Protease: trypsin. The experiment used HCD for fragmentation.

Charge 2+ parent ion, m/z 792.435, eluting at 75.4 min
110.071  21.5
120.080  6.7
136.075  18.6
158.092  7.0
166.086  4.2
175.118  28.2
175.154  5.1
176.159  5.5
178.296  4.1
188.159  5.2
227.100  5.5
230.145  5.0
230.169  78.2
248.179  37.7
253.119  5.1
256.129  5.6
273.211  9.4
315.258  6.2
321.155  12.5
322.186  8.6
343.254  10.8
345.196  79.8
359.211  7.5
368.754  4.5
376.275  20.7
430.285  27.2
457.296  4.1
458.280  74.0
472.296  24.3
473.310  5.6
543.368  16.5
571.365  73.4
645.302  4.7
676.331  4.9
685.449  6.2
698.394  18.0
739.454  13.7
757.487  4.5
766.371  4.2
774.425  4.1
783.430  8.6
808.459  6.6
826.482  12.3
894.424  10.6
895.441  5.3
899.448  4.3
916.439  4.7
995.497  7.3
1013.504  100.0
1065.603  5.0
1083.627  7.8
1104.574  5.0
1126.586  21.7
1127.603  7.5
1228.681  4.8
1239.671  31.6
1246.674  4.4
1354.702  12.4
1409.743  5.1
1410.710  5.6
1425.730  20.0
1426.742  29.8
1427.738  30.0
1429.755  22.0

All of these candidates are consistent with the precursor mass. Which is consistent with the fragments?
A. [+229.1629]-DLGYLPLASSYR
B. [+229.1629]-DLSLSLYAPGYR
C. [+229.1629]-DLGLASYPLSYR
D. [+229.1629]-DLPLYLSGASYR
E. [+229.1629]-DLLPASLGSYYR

E
Compare the matched b and y ions: 7 for A, 7 for B, 7 for C, 8 for D and 14 for E.

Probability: 0.99
Ions assigned: imm Y (136.075), y1-NH3 (158.092), y1 (175.118), intact tag (230.169), int. PAS (256.129), y2-NH3 (321.155), b1 (345.196), a2 (430.285), b2 (458.280), a3 (543.368), b3 (571.365), y5 (645.302), b5 (739.454), precursor-H2O^2 (783.430), b6 (826.482), y8 (916.439), y9-H2O (995.497), y9 (1013.504), b9-H2O (1065.603), b9 (1083.627), y10 (1126.586), b10-H2O (1228.681), y11 (1239.671), b10 (1246.674), b11 (1409.743)